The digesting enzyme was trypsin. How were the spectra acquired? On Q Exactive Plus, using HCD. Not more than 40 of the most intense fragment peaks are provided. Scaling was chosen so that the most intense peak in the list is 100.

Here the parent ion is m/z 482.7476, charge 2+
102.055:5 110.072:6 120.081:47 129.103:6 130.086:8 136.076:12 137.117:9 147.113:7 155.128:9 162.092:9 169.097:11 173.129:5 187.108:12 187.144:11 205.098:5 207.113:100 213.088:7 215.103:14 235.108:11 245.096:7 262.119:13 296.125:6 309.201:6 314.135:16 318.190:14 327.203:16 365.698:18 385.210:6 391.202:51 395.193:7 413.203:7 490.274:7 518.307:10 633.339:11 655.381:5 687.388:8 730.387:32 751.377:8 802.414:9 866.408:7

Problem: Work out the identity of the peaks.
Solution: y1 +K[Label:13C(6)15N(2)] 155.128; y2 +Y 318.190; y4 +TV 518.307; y5 +D 633.339; y6 +P 730.387; y6++ 365.698; b2 +SF 235.108; y1-H2O 137.117; a2 207.113; int(PD) 213.088; int(PDT-H2O) 296.125; int(PDT) 314.135; int(PDTV) 413.203; immonium F 120.081; immonium Y 136.076

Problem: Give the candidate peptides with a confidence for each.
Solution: {"SFPDTVYK[Label:13C(6)15N(2)]": 0.99}

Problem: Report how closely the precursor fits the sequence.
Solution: theoretical_mz=482.7469; error=+1.4 ppm.

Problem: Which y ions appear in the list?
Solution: y1, y2, y4, y5 and y6.

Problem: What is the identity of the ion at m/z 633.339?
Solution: That peak, m/z 633.339, is y5: the last 5 residues (DTVYK), charge 1+.

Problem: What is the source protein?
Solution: Dihydropyrimidinase-related protein 5 (DPYSL5, Q9BPU6), residues 466 to 473.